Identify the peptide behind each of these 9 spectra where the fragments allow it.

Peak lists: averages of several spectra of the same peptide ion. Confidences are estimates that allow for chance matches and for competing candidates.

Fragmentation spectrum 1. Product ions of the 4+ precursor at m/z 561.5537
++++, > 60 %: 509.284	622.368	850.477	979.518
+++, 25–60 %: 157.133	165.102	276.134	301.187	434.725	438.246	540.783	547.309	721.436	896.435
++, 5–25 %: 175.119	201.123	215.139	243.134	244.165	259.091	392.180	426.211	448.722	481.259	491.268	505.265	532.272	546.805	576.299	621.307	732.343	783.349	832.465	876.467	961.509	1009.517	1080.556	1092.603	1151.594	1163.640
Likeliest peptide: FQQAHNGILAAIEEVIAHGPK 99%
Fragment ions:
m/z 215.14: internal-IE-CO
m/z 243.13: internal-IE
m/z 244.17: y2
m/z 259.09: internal-EE
m/z 276.13: b2
m/z 301.19: y3
m/z 392.18: b7 2+
m/z 438.25: y4
m/z 448.72: b8 2+
m/z 481.26: y9-H2O 2+
m/z 505.27: b9 2+
m/z 509.28: y5
m/z 532.27: b10-NH3 2+
m/z 540.78: b10 2+
m/z 546.81: y10 2+
m/z 576.30: b11 2+
m/z 622.37: y6
m/z 721.44: y7
m/z 783.35: b7
m/z 832.47: y8-H2O
m/z 850.48: y8
m/z 876.47: y17-NH3 2+
m/z 896.44: b8
m/z 961.51: y9-H2O
m/z 979.52: y9
m/z 1009.52: b9
m/z 1080.56: b10
m/z 1092.60: y10
m/z 1151.59: b11
m/z 1163.64: y11

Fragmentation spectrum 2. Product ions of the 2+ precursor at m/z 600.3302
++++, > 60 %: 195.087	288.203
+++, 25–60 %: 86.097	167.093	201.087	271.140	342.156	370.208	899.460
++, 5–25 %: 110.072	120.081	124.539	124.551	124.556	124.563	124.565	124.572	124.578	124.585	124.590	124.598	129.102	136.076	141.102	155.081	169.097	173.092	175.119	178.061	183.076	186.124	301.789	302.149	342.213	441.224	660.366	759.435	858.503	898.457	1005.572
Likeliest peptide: GHFVVGSIDIR 99%
Fragment ions:
m/z 86.10: imm(L/I)
m/z 110.07: imm(H)
m/z 120.08: imm(F)
m/z 167.09: a2
m/z 175.12: y1
m/z 195.09: b2
m/z 288.20: y2
m/z 342.16: b3
m/z 441.22: b4
m/z 660.37: y6
m/z 759.44: y7
m/z 858.50: y8
m/z 1005.57: y9

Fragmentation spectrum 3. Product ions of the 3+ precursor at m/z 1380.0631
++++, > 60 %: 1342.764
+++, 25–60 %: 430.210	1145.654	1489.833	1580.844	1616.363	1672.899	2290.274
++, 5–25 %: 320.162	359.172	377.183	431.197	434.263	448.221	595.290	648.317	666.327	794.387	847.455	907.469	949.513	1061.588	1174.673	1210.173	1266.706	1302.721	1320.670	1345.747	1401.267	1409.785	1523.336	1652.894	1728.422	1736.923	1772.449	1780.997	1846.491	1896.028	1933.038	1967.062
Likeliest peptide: FQTAFAQLADNLQSALEPILADKYFPALLTGEQVSSLK 99%
Fragment ions:
m/z 320.16: internal-TAF
m/z 359.17: b3-H2O
m/z 377.18: b3
m/z 430.21: b4-H2O
m/z 431.20: b4-NH3
m/z 434.26: y4
m/z 448.22: b4
m/z 595.29: b5
m/z 648.32: b6-H2O
m/z 666.33: b6
m/z 794.39: b7
m/z 847.46: y8
m/z 907.47: b8
m/z 1061.59: y10
m/z 1145.65: y21 2+
m/z 1174.67: y11
m/z 1210.17: y22 2+
m/z 1266.71: y23 2+
m/z 1320.67: b12
m/z 1342.76: y13
m/z 1345.75: y25 2+
m/z 1401.27: y26-NH3 2+
m/z 1409.79: y26 2+
m/z 1489.83: y14
m/z 1523.34: y28 2+
m/z 1580.84: y29 2+
m/z 1616.36: y30 2+
m/z 1652.89: y15
m/z 1672.90: y31 2+
m/z 1728.42: y32-NH3 2+
m/z 1736.92: y32 2+
m/z 1772.45: y33 2+
m/z 1781.00: y16
m/z 1896.03: y17
m/z 1967.06: y18
m/z 2290.27: y21

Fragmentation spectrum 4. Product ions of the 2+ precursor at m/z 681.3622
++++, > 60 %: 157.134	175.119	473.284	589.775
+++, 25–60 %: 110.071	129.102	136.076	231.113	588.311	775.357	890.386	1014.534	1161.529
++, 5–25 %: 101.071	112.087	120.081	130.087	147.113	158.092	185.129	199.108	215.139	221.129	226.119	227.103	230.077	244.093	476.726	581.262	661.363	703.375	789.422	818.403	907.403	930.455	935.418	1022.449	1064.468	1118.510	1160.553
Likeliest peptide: FTVPQQTAVSQR 90%
Fragment ions:
m/z 101.07: imm(Q)
m/z 112.09: imm(R-NH3)
m/z 120.08: imm(F)
m/z 158.09: y1-NH3
m/z 175.12: y1
m/z 221.13: a2
m/z 231.11: b2-H2O
m/z 661.36: y6
m/z 789.42: y7
m/z 1014.53: y9

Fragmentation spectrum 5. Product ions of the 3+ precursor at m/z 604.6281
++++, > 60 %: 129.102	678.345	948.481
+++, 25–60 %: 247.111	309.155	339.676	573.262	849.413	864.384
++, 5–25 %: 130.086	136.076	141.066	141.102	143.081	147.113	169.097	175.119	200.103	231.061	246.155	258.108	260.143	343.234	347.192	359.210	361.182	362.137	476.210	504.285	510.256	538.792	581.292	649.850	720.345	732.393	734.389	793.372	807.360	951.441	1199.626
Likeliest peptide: FDKLVEEGTDPAYAEK 99%
Fragment ions:
m/z 129.10: y1-H2O
m/z 130.09: y1-NH3
m/z 136.08: imm(Y)
m/z 147.11: y1
m/z 339.68: y6 2+
m/z 347.19: y3
m/z 504.29: b4
m/z 510.26: y4
m/z 581.29: y5
m/z 678.35: y6
m/z 732.39: b6
m/z 793.37: y7
m/z 951.44: y9

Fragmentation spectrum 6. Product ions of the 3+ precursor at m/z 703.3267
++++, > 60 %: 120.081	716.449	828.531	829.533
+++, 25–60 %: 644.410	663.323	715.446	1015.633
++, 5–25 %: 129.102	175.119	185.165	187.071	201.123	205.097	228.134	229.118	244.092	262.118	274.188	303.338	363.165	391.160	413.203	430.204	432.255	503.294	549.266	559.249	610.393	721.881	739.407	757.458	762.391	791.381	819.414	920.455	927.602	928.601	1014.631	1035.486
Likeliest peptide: EVFDC[+57.0215]QTDFNIHLWQR 60%; or anything else 40%
Fragment ions:
m/z 120.08: imm(F)
m/z 175.12: y1
m/z 201.12: a2
m/z 229.12: b2
m/z 739.41: y5

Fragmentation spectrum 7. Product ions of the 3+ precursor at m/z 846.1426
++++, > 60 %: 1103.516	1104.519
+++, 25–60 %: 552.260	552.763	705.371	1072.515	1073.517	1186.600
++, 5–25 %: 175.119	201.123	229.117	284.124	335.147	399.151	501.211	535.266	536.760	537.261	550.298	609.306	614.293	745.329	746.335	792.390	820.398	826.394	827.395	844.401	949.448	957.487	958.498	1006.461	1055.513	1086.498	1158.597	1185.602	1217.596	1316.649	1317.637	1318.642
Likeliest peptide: GALKAENAVDFSGLIHQAIVILEK 60%; or anything else 40%
Fragment ions:
m/z 1185.60: b12-H2O
m/z 1186.60: b12-NH3

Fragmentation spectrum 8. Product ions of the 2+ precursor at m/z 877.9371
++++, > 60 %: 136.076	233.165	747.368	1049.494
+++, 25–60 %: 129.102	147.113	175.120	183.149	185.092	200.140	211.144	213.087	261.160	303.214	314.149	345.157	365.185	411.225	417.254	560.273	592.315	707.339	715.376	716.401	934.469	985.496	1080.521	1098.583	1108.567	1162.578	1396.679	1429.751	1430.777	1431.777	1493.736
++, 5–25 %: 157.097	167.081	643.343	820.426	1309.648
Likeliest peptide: FLPSFIDN[+0.9840]IDNLM[+15.9949]AK 90%
Fragment ions:
m/z 129.10: y1-H2O
m/z 147.11: y1
m/z 200.14: y2-H2O
m/z 233.17: a2
m/z 261.16: b2
m/z 365.19: y3
m/z 592.32: b5
m/z 643.34: y6-CH4SO
m/z 707.34: y6
m/z 820.43: b7

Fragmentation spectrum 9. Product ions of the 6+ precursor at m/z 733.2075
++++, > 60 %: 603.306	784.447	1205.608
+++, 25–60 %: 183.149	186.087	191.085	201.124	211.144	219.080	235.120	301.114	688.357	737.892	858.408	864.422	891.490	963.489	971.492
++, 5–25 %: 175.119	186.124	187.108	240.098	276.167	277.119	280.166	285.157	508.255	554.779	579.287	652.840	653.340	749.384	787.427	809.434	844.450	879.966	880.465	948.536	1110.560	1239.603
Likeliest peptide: GEIHAAGLDVFEQEPLSVDSPLLSMANVVAVPHIGSATHETR 90%
Fragment ions:
m/z 175.12: y1
m/z 183.15: internal-PL-CO
m/z 186.09: internal-AN
m/z 187.11: internal-SV
m/z 191.09: internal-SM-CO
m/z 201.12: internal-LS
m/z 211.14: internal-PL
m/z 219.08: internal-SM
m/z 235.12: internal-PH
m/z 276.17: y2
m/z 277.12: internal-FE
m/z 285.16: internal-ANV
m/z 508.26: b5
m/z 554.78: y10 2+
m/z 579.29: b6
m/z 603.31: y11 2+
m/z 652.84: y12 2+
m/z 653.34: y12 2+ iso1
m/z 688.36: y13 2+
m/z 737.89: y14 2+
m/z 787.43: y15 2+
m/z 844.45: y16 2+
m/z 858.41: y8
m/z 864.42: b9
m/z 879.97: y17 2+
m/z 880.47: y17 2+ iso1
m/z 963.49: b10
m/z 971.49: y9
m/z 1110.56: b11
m/z 1205.61: y11
m/z 1239.60: b12

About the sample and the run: Derived from Escherichia coli. Note that fragmentation was by HCD.